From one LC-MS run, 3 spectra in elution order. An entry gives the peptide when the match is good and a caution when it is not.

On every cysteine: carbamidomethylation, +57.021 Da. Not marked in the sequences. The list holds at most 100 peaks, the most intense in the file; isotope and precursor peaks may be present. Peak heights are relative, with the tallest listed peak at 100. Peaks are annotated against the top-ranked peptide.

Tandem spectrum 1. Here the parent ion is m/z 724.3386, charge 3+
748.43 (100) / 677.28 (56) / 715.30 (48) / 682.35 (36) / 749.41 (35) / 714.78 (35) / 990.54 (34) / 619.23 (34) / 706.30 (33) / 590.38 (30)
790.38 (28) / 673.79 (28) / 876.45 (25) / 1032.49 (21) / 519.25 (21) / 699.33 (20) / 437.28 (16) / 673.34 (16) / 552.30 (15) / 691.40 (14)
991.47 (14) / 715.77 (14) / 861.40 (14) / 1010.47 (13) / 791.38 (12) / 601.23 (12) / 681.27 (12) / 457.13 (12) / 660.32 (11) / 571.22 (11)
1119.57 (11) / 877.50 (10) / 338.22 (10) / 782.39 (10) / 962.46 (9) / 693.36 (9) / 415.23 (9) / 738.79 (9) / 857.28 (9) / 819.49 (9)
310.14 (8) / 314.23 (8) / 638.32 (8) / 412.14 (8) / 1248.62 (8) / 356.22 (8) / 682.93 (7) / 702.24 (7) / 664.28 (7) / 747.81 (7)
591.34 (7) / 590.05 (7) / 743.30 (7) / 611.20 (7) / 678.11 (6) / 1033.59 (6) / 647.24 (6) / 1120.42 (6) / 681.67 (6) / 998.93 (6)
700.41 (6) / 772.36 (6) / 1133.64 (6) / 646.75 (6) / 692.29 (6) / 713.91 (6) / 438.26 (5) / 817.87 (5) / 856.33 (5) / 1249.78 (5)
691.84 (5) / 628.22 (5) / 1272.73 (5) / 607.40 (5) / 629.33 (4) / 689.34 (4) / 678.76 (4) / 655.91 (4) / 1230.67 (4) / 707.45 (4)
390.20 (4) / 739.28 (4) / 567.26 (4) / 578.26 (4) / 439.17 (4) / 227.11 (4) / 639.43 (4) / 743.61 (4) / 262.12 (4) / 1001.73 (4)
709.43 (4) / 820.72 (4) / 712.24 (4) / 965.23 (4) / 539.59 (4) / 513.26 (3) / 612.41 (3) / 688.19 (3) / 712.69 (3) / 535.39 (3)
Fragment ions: y2+ = 262.12; y3+ = 390.20; y4+ = 519.25; y5+ = 590.38; y6+ = 677.28; y7+ = 790.38; y8+ = 861.40; y9+ = 962.46; y16+++ = 601.23; b11++ = 655.91; b12++ = 691.40; b13++ = 747.81; b18++ = 998.93; y6-NH3+ = 660.32; y7-H2O+ = 772.36; y12-H2O++ = 673.79; b13-H2O++ = 738.79; b14-H2O++ = 782.39; y5+ M+1 = 591.34; y6+ M+1 = 678.11
Match: QIEQNHGECLTAISAEQSR, probability 0.99
Molecular formula: C87H143N29O34S
Theoretical neutral mass: 2170.0073 Da
Error: -6.1 ppm
Explained intensity: 24%
Species: Prymnesium parvum

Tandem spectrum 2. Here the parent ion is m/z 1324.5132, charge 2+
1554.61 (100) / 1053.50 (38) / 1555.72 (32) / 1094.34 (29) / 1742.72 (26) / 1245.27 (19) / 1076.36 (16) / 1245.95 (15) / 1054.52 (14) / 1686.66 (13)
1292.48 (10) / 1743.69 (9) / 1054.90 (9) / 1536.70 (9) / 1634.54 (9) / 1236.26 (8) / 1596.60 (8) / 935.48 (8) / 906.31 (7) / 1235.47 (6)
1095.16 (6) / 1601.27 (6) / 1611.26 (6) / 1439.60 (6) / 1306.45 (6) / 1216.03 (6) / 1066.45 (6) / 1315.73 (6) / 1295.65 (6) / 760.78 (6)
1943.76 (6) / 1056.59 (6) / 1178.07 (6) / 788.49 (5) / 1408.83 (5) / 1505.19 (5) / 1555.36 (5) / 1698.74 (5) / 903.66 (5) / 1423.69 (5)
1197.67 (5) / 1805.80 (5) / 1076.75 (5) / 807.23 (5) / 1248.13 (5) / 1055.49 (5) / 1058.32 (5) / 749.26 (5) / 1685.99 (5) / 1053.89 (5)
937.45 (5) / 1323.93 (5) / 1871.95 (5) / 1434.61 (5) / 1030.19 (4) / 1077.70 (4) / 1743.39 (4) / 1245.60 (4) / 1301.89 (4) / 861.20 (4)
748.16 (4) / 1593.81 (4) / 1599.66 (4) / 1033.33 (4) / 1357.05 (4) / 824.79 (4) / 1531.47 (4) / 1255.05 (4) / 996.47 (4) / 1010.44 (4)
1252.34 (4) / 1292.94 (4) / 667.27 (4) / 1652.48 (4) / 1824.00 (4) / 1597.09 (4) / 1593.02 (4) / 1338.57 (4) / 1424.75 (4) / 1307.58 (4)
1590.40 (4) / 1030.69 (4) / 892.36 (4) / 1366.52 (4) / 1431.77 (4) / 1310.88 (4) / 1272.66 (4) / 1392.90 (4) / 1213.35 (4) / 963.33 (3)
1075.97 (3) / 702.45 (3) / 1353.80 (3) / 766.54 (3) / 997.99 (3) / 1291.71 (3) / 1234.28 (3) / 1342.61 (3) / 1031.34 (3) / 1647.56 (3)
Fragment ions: y5+ = 667.27; y8+ = 996.47; y9+ = 1053.50; y11+ = 1342.61; y13+ = 1554.61; y15+ = 1742.72; y22++ = 1245.27; b9+ = 906.31; b10+ = 963.33; b11+ = 1094.34; b13+ = 1306.45; b16+ = 1652.48; y12-H2O+ = 1439.60; y13-H2O+ = 1536.70; b11-H2O+ = 1076.36; b16-H2O+ = 1634.54; a8+ = 749.26; a11+ = 1066.45; b11+ M+1 = 1095.16; b13+ M+1 = 1307.58
Match: ASPM[Oxidation]GDMAEGMPDCEGPTMYDLEK, probability 0.50; ASPMGDM[Oxidation]AEGMPDCEGPTMYDLEK, probability 0.40
Localization is not certain.
Species: Prymnesium parvum

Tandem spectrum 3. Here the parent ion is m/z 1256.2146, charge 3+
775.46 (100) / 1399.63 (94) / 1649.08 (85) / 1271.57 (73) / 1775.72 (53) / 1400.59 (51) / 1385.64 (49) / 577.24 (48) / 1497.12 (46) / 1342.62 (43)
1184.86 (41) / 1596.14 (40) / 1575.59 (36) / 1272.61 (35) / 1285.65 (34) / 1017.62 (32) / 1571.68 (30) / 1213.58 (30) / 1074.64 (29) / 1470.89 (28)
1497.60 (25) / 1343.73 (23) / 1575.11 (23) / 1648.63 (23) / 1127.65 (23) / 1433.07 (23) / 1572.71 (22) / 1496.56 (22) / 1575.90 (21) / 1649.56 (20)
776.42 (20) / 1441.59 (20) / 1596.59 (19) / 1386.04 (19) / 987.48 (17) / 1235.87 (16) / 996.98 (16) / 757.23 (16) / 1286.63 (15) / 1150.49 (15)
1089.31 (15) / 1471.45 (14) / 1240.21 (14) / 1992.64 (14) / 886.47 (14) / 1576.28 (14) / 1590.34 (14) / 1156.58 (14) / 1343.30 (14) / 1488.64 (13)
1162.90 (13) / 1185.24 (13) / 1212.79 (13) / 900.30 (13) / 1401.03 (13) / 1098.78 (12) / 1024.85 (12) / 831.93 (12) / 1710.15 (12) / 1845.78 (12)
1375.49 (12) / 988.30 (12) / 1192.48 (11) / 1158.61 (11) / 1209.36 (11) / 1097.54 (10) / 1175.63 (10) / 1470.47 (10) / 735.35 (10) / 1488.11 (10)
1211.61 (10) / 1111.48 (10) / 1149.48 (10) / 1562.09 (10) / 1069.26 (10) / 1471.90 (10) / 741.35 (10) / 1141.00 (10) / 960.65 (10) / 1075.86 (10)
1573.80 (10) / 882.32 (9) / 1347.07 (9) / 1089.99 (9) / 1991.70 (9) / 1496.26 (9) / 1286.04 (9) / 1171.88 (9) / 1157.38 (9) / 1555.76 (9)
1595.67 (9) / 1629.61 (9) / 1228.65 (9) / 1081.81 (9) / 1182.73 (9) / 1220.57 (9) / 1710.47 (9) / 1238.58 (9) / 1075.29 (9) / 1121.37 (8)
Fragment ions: y5+ = 577.24; y7+ = 775.46; y9+ = 960.65; y10+ = 1017.62; y11+ = 1074.64; y13+ = 1285.65; y14+ = 1342.62; y15+ = 1399.63; y16+ = 1470.89; y17+ = 1571.68; y31++ = 1575.59; y32++ = 1649.08; b11+ = 1156.58; b12+ = 1271.57; b14++ = 735.35; b15+ = 1629.61; b18+ = 1991.70; b20++ = 1098.78; b22++ = 1184.86; b26++ = 1347.07; b27++ = 1375.49; b30++ = 1497.12; b32++ = 1596.14; b34++ = 1710.15; y8-NH3+ = 886.47; b22-H2O++ = 1175.63; y23++ or b21++ = 1149.48; y19+ or b35++ = 1775.72; y7+ M+1 = 776.42; b12+ M+1 = 1272.61; y15+ M+1 = 1400.59; y17+ M+1 = 1572.71; b18+ M+1 = 1992.64
Match: IGNSVFPGHCSDPTCSQFGFTAGGPNGGGQPTPMMAK, probability 0.99
Molecular formula: C160H240N46O52S4
Theoretical neutral mass: 3765.6433 Da
Error: -5.6 ppm
Explained intensity: 54%
Species: Prymnesium parvum

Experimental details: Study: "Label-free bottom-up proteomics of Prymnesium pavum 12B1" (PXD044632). The sample originates from Prymnesium parvum. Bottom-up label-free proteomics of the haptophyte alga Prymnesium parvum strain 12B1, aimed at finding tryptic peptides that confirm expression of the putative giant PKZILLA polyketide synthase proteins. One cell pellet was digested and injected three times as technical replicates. Sample conditions: strain: 12B1; material: lyophilized cell pellet; extract: tryptic peptides (urea/SDS lysate). Protease used: trypsin. Measured on Orbitrap Fusion (CID). Expect fragment mass errors of up to 0.5 m/z.